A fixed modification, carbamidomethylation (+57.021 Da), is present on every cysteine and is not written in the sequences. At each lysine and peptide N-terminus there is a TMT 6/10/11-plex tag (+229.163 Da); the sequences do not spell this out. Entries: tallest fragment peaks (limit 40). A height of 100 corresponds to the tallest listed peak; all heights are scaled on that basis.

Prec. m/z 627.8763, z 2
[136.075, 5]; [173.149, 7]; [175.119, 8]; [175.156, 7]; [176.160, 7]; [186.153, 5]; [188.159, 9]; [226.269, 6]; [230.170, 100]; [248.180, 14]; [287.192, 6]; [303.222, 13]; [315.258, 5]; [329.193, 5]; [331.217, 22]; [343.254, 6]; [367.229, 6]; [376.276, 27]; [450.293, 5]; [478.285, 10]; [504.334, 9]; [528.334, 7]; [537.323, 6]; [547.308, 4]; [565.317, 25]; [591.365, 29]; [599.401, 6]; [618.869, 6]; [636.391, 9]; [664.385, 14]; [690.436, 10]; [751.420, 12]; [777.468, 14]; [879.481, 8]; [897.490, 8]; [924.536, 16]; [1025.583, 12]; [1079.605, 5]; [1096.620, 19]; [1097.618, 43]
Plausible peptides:
1) TFSVSQK (prob. 99%)
Error: -0.4 ppm
Share of listed intensity explained: 63%
Bond coverage: 6 of 6
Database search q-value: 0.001
Organism: Homo sapiens
Observed mass: 1253.738 Da
Residues the ladder does not order: none
Fragment assignments: {"tag ion": 230.170, "a1": 303.222, "b1": 331.217, "y1": 376.276, "a2": 450.293, "b2": 478.285, "y2": 504.334, "a3": 537.323, "b3-H2O": 547.308, "b3": 565.317, "y3": 591.365, "prec-H2O²⁺": 618.869, "a4": 636.391, "b4": 664.385, "y4": 690.436, "b5": 751.420, "y5": 777.468, "b6": 879.481, "y6": 924.536}

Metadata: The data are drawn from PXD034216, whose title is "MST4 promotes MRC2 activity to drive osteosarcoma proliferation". In terms of species, the sample is from Homo sapiens. Recorded for this sample: strain: SaOS-2; material: osteosarcoma cells; tmt mix: MST4 overexpression and empty vector control, three replicates each. Peptides were produced with trypsin as the protease. Fragmentation was carried out by HCD, with Orbitrap Fusion as the instrument.